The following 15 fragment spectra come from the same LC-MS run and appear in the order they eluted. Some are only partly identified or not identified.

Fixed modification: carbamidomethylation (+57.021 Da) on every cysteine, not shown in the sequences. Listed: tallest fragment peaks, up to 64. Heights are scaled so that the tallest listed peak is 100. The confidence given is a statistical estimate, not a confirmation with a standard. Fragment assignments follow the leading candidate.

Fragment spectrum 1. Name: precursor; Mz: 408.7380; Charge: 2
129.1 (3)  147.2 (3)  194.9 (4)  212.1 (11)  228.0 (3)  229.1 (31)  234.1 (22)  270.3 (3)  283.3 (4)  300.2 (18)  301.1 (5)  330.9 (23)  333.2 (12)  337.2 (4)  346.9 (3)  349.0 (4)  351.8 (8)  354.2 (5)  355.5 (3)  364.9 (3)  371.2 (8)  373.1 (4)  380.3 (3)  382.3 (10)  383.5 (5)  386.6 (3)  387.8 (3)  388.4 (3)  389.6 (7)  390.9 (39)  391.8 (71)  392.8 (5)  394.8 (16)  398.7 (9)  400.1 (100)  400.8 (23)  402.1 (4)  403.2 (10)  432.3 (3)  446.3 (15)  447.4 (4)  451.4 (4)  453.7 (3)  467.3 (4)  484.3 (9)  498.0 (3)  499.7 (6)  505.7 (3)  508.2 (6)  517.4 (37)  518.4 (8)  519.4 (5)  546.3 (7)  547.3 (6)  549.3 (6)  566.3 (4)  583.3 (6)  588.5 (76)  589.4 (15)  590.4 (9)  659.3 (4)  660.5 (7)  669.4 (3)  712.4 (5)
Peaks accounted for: 147.2 [y1], 212.1 [b2-NH3], 229.1 [b2], 234.1 [y2], 300.2 [b3], 333.2 [y3], 351.8 [y7 2+], 354.2 [b4-NH3], 371.2 [b4], 400.1 [prec-H2O 2+], 446.3 [y4], 447.4 [y4 13C], 467.3 [b5-NH3], 484.3 [b5], 517.4 [y5], 518.4 [y5 13C], 566.3 [b6-NH3], 583.3 [b6], 588.5 [y6], 589.4 [y6 13C]
Call: NNAALVSK (confidence 0.99)
Intensity explained: 53% | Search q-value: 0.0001

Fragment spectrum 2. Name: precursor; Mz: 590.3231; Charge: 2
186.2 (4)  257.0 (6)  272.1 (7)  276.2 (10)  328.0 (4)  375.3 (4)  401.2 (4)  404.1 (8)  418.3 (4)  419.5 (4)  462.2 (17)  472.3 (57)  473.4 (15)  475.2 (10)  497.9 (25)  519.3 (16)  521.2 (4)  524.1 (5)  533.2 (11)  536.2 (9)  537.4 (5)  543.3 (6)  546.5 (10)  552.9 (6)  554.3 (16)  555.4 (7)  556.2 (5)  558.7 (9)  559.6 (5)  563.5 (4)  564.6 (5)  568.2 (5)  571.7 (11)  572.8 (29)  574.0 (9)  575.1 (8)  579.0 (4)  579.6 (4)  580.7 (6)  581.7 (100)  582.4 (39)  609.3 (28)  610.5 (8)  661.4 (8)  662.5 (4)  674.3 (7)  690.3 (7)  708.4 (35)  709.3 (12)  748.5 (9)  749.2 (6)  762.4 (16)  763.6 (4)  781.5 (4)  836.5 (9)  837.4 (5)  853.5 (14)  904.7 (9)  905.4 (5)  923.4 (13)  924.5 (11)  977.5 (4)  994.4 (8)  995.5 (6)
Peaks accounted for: 186.2 [b2], 257.0 [b3], 276.2 [y2], 375.3 [y3], 401.2 [b5], 462.2 [y9 2+], 472.3 [y4], 473.4 [y4 13C], 497.9 [y10 2+], 543.3 [a7], 554.3 [b7-NH3], 555.4 [b7-NH3 13C], 581.7 [prec-H2O 2+], 609.3 [y5], 610.5 [y5 13C], 690.3 [b8-H2O], 708.4 [b8], 709.3 [b8 13C], 762.4 [y7-NH3], 836.5 [y8], 837.4 [y8 13C], 905.4 [y9-H2O], 923.4 [y9], 994.4 [y10], 995.5 [y10 13C]
Call: GQASGGLHPVTR (confidence 0.99)
Intensity explained: 56% | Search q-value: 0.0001

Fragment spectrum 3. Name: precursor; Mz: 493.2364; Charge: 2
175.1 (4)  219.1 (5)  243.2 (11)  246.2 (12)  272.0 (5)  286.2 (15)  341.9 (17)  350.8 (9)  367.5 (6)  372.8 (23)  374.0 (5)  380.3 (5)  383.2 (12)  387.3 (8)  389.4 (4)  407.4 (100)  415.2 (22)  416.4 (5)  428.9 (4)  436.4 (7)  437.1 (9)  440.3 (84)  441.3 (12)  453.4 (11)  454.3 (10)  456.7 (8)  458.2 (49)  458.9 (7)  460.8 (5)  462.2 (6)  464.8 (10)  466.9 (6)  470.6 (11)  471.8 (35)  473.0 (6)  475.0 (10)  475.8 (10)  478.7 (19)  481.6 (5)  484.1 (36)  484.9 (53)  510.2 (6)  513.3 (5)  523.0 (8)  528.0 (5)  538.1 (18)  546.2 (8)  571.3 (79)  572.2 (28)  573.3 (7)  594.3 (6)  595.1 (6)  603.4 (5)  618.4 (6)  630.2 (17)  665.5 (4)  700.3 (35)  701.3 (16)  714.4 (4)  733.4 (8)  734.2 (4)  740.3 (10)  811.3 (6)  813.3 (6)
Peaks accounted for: 175.1 [y1], 246.2 [y2], 286.2 [b3 or y5 2+], 350.8 [y6 2+], 383.2 [y3], 407.4 [y7 2+], 415.2 [b4], 416.4 [b4 13C], 440.3 [y4], 441.3 [y4 13C], 464.8 [y8 2+], 484.1 [prec-H2O 2+], 546.2 [b5], 571.3 [y5], 572.2 [y5 13C], 700.3 [y6], 701.3 [y6 13C], 740.3 [b7], 811.3 [b8], 813.3 [y7]
Call: GDLEMGHAR (confidence 0.99)
Intensity explained: 52% | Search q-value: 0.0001

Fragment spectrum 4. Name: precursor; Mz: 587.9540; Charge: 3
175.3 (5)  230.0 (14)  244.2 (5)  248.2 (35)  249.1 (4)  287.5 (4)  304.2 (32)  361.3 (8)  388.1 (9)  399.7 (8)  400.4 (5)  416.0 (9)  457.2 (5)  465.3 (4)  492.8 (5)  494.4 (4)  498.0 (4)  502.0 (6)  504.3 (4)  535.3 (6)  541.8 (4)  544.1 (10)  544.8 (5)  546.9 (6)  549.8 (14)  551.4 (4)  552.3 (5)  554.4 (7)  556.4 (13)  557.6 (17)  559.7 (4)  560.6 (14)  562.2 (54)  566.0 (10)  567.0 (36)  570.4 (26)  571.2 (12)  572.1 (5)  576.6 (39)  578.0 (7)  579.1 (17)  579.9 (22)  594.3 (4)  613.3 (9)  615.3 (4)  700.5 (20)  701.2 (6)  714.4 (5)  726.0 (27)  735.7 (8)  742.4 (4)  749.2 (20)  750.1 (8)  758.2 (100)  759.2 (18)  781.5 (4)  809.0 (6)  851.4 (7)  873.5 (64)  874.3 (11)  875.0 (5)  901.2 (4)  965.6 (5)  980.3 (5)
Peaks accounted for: 230.0 [y2-H2O], 248.2 [y2], 388.1 [b4], 399.7 [y7 2+], 457.2 [y8 2+], 492.8 [y9 2+], 535.3 [b5], 549.8 [y15 3+], 613.3 [y5], 700.5 [b13 2+], 749.2 [b14-H2O 2+ or b14-NH3 2+], 758.2 [b14 2+], 781.5 [y7-NH3]
Call: DSGKM[Oxidation]WGADGKLHDTK (confidence 0.99)
Intensity explained: 29% | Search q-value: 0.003

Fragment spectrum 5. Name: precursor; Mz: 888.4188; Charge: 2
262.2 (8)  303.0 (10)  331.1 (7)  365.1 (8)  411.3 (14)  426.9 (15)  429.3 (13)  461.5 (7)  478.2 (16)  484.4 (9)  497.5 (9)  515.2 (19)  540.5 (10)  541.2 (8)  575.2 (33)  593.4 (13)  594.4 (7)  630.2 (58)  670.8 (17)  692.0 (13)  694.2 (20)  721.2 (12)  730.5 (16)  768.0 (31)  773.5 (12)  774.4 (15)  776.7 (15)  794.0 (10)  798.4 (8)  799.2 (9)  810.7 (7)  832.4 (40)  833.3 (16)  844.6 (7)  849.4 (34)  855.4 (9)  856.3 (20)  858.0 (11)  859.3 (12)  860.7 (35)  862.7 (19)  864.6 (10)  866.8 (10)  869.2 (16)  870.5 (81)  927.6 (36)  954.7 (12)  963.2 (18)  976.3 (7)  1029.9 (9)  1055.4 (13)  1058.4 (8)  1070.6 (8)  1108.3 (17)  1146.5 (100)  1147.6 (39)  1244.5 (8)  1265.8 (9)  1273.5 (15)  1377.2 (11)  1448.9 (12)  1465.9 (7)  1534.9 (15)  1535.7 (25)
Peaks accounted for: 262.2 [y2], 478.2 [y4], 515.2 [b5], 575.2 [y5-H2O], 593.4 [y5], 630.2 [b6], 721.2 [y6], 768.0 [y14 2+], 849.4 [y7], 927.6 [b9], 1055.4 [b10], 1146.5 [y10], 1147.6 [y10 13C], 1244.5 [y11-NH3], 1534.9 [y14]
Call: IQSADDPSIQQDSESR (confidence 0.99)
Intensity explained: 38% | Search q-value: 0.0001

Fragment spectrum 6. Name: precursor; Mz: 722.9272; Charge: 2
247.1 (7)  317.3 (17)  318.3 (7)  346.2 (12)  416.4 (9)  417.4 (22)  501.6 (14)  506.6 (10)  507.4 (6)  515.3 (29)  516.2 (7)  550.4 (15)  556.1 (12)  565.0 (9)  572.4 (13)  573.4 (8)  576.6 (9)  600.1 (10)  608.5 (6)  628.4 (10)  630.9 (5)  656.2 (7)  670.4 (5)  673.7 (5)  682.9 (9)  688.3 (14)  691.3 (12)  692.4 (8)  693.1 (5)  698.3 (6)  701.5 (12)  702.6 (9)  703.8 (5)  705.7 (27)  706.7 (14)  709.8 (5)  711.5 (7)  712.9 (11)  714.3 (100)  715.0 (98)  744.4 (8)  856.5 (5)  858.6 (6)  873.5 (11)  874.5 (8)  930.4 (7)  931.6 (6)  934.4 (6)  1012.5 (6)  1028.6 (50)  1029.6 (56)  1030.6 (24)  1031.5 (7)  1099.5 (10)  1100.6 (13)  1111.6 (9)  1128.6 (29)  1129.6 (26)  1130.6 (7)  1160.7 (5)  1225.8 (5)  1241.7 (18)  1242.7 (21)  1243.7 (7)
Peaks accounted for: 317.3 [y3], 416.4 [y4], 515.3 [y5], 516.2 [y5 13C], 565.0 [b10 2+], 572.4 [y6], 701.5 [y7], 714.3 [prec-H2O 2+], 744.4 [b6], 856.5 [b7-NH3], 873.5 [b7], 930.4 [b8], 1029.6 [b9], 1100.6 [a10], 1111.6 [b10-NH3], 1128.6 [b10], 1129.6 [b10 13C], 1160.7 [y11], 1241.7 [b11]
Call: QRLQAFEGVVIGK (confidence 0.99)
Intensity explained: 40% | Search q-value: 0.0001

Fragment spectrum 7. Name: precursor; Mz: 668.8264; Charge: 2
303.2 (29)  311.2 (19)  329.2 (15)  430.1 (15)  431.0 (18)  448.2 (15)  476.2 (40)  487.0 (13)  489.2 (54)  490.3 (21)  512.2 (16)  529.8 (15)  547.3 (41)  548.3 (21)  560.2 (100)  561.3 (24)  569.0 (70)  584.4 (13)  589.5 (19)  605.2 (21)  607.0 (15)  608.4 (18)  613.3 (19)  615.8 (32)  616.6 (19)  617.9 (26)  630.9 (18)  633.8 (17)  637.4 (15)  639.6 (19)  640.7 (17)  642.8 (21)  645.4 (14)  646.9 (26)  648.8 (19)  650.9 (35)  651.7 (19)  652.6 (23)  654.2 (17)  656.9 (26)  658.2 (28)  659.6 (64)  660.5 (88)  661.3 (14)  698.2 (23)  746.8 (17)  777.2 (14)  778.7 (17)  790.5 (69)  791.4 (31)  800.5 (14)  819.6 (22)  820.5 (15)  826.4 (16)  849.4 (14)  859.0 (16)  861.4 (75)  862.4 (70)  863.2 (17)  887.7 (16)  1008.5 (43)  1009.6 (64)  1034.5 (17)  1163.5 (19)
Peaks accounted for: 303.2 [y2], 311.2 [b3-H2O], 329.2 [b3], 448.2 [a4], 476.2 [b4], 489.2 [y3], 490.3 [y3 13C], 547.3 [b5], 560.2 [y4], 561.3 [y4 13C], 569.0 [y9 2+], 659.6 [prec-H2O 2+], 790.5 [y6], 791.4 [y6 13C], 861.4 [y7], 1008.5 [y8], 1034.5 [b9]
Call: LSQFADDAWQR (confidence 0.99)
Intensity explained: 41% | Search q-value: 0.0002

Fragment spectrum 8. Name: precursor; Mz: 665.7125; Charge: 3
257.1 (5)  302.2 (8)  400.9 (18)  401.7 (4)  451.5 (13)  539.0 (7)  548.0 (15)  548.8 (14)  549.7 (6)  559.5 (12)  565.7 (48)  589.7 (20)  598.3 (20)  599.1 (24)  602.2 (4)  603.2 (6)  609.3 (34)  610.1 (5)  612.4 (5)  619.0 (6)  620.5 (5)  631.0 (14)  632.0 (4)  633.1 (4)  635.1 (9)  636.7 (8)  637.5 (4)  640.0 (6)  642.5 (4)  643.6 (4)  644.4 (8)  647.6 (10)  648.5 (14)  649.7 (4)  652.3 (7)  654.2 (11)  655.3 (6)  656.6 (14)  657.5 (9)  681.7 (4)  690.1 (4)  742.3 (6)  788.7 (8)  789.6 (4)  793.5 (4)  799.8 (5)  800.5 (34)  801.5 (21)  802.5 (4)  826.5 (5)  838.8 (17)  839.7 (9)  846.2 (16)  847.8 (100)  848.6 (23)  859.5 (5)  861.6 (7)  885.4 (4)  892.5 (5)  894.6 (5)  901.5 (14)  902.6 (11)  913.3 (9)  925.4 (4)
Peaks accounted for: 302.2 [b3], 400.9 [y8 2+], 451.5 [y9 2+], 548.0 [b11 2+], 565.7 [y17 3+], 598.3 [b12 2+], 609.3 [y18 3+], 800.5 [y8], 801.5 [y8 13C], 847.8 [y17 2+], 894.6 [b9], 901.5 [y9], 913.3 [y18 2+]
Call: GLMPNPKVGTVTPDVATAVK (confidence 0.99)
Intensity explained: 45% | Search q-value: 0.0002

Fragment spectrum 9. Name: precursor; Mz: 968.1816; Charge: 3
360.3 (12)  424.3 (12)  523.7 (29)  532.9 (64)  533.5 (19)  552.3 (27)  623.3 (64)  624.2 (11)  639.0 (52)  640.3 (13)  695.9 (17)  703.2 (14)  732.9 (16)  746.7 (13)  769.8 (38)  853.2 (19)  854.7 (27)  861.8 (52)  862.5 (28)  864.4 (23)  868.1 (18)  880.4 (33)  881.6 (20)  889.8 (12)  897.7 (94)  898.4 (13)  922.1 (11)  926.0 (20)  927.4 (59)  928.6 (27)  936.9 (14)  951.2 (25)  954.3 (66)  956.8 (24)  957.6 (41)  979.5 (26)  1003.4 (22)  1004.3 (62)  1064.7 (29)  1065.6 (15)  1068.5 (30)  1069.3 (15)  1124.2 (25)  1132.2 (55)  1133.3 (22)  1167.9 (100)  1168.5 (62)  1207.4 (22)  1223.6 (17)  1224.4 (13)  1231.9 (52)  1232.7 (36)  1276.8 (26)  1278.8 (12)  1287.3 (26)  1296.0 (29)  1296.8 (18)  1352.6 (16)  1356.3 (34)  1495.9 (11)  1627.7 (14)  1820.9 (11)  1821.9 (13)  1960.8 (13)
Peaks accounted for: 360.3 [y3], 424.3 [b4-NH3], 532.9 [y10 2+], 552.3 [b5-NH3], 639.0 [y12 2+], 640.3 [b6], 695.9 [y13 2+], 769.8 [y14 2+], 853.2 [y16-H2O 2+], 861.8 [y16 2+], 864.4 [y24 3+], 880.4 [b8-NH3], 881.6 [b8-NH3 13C], 897.7 [y17 2+], 927.4 [y9], 954.3 [y18 2+], 979.5 [b9-NH3 or b18-H2O 2+], 1064.7 [y10], 1065.6 [y10 13C], 1068.5 [y20 2+], 1132.2 [y21 2+], 1167.9 [y22 2+], 1231.9 [y23 2+], 1276.8 [y12], 1296.0 [y24 2+], 1352.6 [y25 2+], 1820.9 [b17-H2O], 1821.9 [b17-H2O 13C]
Call: QALQQAQEVLAGQFNPDHPQSAALGKR (confidence 0.99)
Intensity explained: 54% | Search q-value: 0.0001

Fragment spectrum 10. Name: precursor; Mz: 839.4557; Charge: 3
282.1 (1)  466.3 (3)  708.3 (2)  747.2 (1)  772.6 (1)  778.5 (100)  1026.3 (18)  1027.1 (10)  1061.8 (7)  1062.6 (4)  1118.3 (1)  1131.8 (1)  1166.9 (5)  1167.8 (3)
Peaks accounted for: 282.1 [b3], 466.3 [b5], 708.3 [y19 3+], 778.5 [y21 3+], 1026.3 [y18 2+], 1061.8 [y19 2+], 1166.9 [y21 2+]
Call: ALPIAPEQGFGRPNPQNVQVMPR (confidence 0.60) or something else (confidence 0.40)

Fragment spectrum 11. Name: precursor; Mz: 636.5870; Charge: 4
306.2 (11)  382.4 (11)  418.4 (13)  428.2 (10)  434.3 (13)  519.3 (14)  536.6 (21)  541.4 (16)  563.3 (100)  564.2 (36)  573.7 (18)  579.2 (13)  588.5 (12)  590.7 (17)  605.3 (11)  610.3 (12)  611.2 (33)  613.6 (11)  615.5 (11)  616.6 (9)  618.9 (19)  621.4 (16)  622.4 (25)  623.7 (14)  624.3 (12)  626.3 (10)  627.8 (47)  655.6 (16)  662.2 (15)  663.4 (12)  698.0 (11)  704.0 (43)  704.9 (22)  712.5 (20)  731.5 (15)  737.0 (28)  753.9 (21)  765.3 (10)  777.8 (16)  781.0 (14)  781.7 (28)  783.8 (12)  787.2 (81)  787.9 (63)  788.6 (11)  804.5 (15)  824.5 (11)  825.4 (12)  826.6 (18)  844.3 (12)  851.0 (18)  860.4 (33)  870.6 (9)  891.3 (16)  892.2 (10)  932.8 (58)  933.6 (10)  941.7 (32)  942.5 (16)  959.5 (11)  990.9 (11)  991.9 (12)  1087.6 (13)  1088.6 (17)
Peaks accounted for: 306.2 [y2], 382.4 [y6 2+], 428.2 [b4], 434.3 [y3], 536.6 [b10 2+], 563.3 [y4], 564.2 [y4 13C], 615.5 [y10 2+], 662.2 [y5], 704.0 [b19 3+], 712.5 [b7], 737.0 [y12 2+], 825.4 [b8], 826.6 [b15 2+], 891.3 [b16 2+], 941.7 [b17 2+]
Call: AINEGKVLFVDQHLSETVEQMR (confidence 0.99)
Intensity explained: 30% | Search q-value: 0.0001

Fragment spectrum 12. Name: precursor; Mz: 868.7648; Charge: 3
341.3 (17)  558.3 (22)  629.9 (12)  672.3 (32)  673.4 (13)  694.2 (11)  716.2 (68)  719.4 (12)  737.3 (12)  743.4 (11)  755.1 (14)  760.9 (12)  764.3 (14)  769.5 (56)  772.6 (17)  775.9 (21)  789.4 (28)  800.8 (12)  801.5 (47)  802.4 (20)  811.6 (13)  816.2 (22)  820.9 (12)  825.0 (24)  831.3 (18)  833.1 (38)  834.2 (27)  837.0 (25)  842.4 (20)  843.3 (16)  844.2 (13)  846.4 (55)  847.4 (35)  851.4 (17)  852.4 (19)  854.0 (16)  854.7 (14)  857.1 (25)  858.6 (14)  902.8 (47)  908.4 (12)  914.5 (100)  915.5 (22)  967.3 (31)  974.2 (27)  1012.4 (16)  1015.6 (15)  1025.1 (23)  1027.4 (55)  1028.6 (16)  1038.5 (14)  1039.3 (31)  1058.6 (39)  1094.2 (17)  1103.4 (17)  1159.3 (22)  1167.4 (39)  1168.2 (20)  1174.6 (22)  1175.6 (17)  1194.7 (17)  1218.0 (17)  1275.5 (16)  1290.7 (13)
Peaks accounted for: 558.3 [y5], 629.9 [b11 2+], 672.3 [y6], 673.4 [y6 13C], 716.2 [b13 2+], 789.4 [b7 or b14 2+], 801.5 [y7], 802.4 [y7 13C], 816.2 [y14 2+], 837.0 [b15-H2O 2+], 846.4 [b8], 847.4 [b8 13C], 902.8 [b16 2+], 908.4 [y16 2+], 914.5 [y8], 915.5 [y8 13C], 967.3 [b17 2+], 974.2 [y17 2+], 1027.4 [y9], 1028.6 [y9 13C], 1038.5 [y18 2+], 1167.4 [y20 2+], 1174.6 [y10], 1175.6 [y10 13C]
Call: TAVEQEMGKHFGDFLLENPNEAK (confidence 0.99)
Intensity explained: 51% | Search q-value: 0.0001

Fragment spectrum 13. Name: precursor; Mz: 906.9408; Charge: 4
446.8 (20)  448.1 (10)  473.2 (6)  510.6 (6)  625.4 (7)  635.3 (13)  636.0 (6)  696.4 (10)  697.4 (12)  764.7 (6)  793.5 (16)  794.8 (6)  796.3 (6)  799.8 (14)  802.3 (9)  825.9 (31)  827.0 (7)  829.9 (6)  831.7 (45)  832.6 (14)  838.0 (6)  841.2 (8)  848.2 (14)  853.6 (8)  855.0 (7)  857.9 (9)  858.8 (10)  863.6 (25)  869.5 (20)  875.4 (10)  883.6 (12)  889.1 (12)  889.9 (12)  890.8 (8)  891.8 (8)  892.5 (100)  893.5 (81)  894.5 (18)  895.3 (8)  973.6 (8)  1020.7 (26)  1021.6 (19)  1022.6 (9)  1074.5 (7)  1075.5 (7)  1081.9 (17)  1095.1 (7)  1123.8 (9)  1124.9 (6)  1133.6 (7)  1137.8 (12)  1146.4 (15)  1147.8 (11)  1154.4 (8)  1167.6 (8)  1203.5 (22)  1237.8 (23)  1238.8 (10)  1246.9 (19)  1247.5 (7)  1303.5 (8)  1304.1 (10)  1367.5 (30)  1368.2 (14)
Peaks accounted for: 446.8 [y8 2+], 625.4 [y5], 635.3 [b12 2+], 696.4 [y6], 831.7 [b23 3+], 875.4 [y8-NH3], 891.8 [b17 2+], 892.5 [y8], 973.6 [b18 2+], 1020.7 [y9], 1021.6 [y9 13C], 1081.9 [b20 2+], 1133.6 [y10], 1146.4 [b21 2+], 1203.5 [b22 2+ or y11-NH3], 1246.9 [b23 2+], 1367.5 [b25 2+]
Call: GAALM[Oxidation]VCSHLGRPTEGEYSEENSLQPVADYLSK (confidence 0.99)
Intensity explained: 40% | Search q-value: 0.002

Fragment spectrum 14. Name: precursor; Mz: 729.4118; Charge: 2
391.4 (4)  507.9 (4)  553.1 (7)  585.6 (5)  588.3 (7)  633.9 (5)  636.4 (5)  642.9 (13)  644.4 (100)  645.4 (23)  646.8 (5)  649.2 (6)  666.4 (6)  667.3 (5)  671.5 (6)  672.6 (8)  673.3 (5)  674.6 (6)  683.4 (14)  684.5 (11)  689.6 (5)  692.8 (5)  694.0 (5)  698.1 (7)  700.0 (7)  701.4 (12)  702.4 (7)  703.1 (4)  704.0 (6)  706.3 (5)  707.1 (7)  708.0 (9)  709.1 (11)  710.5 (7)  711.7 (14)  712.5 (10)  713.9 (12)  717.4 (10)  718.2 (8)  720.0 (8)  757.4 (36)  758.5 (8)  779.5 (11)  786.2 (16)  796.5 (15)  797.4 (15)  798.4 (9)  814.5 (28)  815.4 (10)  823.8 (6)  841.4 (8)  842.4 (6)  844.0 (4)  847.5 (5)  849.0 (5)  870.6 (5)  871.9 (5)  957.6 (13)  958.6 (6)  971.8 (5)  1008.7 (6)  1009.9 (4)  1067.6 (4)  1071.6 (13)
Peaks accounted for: 588.3 [b6], 644.4 [y6], 645.4 [y6 13C], 683.4 [b7-H2O], 701.4 [b7], 702.4 [b7 13C], 757.4 [y7], 758.5 [y7 13C], 796.5 [b8-H2O], 797.4 [b8-NH3], 798.4 [b8-NH3 13C], 814.5 [b8], 815.4 [b8 13C], 870.6 [y8], 957.6 [y9], 958.6 [y9 13C], 1067.6 [b11], 1071.6 [y10]
Call: SSLVNSLLPGVDTR (confidence 0.99)
Intensity explained: 50% | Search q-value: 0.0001

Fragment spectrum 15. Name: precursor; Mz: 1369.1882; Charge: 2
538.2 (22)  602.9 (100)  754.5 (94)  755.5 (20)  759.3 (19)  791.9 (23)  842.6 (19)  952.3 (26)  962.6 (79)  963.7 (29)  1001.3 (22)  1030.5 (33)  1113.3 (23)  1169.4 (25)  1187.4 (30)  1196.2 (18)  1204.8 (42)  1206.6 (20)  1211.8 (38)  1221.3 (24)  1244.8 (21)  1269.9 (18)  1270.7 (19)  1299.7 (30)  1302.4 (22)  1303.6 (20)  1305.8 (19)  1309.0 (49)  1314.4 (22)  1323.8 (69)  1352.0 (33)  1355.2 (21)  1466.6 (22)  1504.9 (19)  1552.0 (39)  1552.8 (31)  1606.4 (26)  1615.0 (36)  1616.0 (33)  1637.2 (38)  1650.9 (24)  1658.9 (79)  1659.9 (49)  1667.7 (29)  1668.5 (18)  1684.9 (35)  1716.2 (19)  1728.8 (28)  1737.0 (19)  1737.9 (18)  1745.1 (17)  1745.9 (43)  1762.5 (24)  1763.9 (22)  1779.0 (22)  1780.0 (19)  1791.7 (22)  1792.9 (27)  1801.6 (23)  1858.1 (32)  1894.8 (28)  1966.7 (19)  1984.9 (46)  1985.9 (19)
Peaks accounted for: 754.5 [y7], 755.5 [y7 13C], 962.6 [y9], 963.7 [y9 13C], 1211.8 [y22 2+], 1270.7 [b11-NH3], 1309.0 [y12], 1552.0 [y15], 1650.9 [y16], 1779.0 [y17], 1780.0 [y17 13C]
Call: TVDWTQLDQVTAACADAHPQLAGIR (confidence 0.90)
Intensity explained: 22% | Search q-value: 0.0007

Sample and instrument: Label-free quantitative proteomics of the free-living diazotroph Azotobacter chroococcum grown under nitrogen-fixing (diazotrophic) and/or phosphorus-mobilizing conditions. Cells were sampled at matched growth and consumption rates to compare proteome changes between conditions. The dataset was later reanalysed to test how statistical methods affect functional enrichment. The sample: organism: Azotobacter chroococcum; strain: NCIMB 8003; material: cells. enzyme=trypsin. Peptides were fragmented with CID and the spectra were recorded on Orbitrap Fusion. Expect fragment mass errors of up to 0.5 m/z.